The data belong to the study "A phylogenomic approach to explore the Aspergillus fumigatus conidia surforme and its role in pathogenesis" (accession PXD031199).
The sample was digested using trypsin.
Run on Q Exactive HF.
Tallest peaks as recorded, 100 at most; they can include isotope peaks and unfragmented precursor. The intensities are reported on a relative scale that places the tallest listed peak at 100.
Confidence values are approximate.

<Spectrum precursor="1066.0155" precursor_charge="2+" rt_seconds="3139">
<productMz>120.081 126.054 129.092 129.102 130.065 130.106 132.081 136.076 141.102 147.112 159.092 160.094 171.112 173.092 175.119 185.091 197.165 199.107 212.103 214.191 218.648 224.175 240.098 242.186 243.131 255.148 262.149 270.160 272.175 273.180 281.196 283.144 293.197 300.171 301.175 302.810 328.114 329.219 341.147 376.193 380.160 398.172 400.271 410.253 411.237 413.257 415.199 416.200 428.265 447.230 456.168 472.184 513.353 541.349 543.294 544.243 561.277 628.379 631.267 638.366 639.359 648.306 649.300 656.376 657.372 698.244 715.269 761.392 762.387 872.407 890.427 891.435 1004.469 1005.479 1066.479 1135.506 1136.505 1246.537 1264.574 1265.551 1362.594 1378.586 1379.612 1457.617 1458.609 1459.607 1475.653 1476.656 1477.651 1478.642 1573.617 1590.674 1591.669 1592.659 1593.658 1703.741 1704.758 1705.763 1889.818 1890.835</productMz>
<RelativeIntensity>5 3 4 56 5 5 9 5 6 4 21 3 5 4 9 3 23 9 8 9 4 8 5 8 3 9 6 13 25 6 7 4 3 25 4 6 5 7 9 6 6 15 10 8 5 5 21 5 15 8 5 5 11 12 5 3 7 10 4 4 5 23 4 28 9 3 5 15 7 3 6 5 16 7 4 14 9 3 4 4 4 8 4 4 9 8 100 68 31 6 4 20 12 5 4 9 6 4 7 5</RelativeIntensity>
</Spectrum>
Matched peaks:
  175.12 y1 +R
  262.15 y2 +S
  376.19 y3 +N
  447.23 y4 +A
  561.28 y5 +N
  648.31 y6 +S
  761.39 y7 +I
  890.43 y8 +E
  1004.47 y9 +N
  1135.51 y10 +M
  1264.57 y11 +E
  1378.59 y12 +N
  1475.65 y13 +P
  1590.67 y14 +D
  1703.74 y15 +L
  1889.82 y16 +W
  242.19 b2 +KI
  428.27 b3 +W
  541.35 b4 +L
  656.38 b5 +D
  544.24 y5-NH3
  631.27 y6-NH3
  872.41 y8-H2O
  1246.54 y11-H2O
  1457.62 y13-H2O
  1458.61 y13-NH3
  224.18 b2-H2O
  410.25 b3-H2O
  411.24 b3-NH3
  638.37 b5-H2O
  639.36 b5-NH3
  214.19 a2
  400.27 a3
  513.35 a4
  628.38 a5
  212.10 PN internal
  272.18 IW-CO internal
  300.17 IW internal
  341.15 PNE internal
  413.26 IWL internal
  415.20 WLD internal
  456.17 DPNE internal
  472.18 PNEM internal
  715.27 PNEMNE internal
  159.09 W immonium
  160.09 W immonium iso1
  273.18 IW-CO internal iso1
  301.18 IW internal iso1
  416.20 WLD internal iso1
  891.44 y8 iso1
  1005.48 y9 iso1
  1136.51 y10 iso1
  1459.61 y13-NH3 iso1
  1476.66 y13 iso1
  1477.65 y13 iso2
  1478.64 y13 iso3
  1591.67 y14 iso1
  1592.66 y14 iso2
  1593.66 y14 iso3
  1704.76 y15 iso1
  1705.76 y15 iso2
  1890.84 y16 iso1
Suggested sequence: KIWLDPNEMNEISNANSR [almost certain, 99%]
Modifications: none
Formula: C90H143N27O31S
Precursor error: +0.0 ppm
Intensity explained: 72%
Cleavages seen: 16 of 17
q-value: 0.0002
Precursor neutral mass: 2130.016 Da
Order taken from the database: K1-I2